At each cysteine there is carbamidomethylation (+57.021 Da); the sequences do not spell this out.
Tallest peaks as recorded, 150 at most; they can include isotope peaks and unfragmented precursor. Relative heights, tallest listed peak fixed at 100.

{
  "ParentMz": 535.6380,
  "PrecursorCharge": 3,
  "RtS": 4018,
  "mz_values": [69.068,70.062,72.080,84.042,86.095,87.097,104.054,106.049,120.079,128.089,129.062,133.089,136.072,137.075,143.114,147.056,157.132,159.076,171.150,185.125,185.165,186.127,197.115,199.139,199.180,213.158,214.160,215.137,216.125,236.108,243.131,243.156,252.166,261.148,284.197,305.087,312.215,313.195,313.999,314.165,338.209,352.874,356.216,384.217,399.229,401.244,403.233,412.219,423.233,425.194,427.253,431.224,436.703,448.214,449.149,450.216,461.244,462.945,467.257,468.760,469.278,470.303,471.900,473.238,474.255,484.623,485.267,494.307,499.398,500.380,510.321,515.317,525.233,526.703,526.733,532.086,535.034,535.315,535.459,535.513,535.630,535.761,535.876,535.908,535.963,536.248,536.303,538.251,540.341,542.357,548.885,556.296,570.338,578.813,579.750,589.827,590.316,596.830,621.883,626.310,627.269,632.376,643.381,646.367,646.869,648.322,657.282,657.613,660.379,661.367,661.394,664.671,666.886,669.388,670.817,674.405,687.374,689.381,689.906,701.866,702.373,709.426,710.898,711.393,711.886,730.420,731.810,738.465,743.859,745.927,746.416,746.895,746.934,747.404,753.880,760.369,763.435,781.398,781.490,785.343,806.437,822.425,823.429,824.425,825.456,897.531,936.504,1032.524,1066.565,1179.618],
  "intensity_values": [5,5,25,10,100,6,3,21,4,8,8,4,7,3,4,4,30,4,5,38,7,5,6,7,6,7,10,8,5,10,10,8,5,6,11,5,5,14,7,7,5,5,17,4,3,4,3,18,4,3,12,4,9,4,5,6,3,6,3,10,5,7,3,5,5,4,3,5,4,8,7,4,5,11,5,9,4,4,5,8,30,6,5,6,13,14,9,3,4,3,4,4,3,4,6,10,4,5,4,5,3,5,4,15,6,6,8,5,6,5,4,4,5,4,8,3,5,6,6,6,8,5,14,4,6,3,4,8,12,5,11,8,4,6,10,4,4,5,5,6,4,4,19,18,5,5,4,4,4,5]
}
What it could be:
* IAELIELPVDHVEK [very likely, 95%]
Modifications: none | Chemical formula: C73H121N17O23 | Calculated mass: 1603.8821 Da | Share of listed intensity explained: 32% | Cleavages seen: 7 of 13 | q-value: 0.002 | Protein: 26S proteasome non-ATPase regulatory subunit 11 (L484_020511, W9SB87) | Order not shown by the fragments: P8-K14
Interpreted peaks:
- immonium V, 72.080
- immonium L/I, 86.095
- a2+, 157.132
- b2+, 185.125
- b2+ iso1, 186.127
- b3+, 314.165
- internal-ELI-H2O, 338.209
- internal-ELI, 356.216
- y7++, 412.219
- b4+, 427.253
- y8++, 468.760
- b5+, 540.341
- y10++, 589.827
- y11++, 646.367
- y11++ iso1, 646.869
- b6+, 669.388
- y12-NH3++, 702.373
- y12++, 710.898
- y13++, 746.416
- y7+, 823.429
- y8+, 936.504

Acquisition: This sample is of Morus alba origin. Conditions of this sample: material: suspension culture cells; extract: total protein, phenol extraction, tryptic digest. enzyme=trypsin. Instrument and fragmentation method: 6550 iFunnel Q-TOF LC/MS, CID.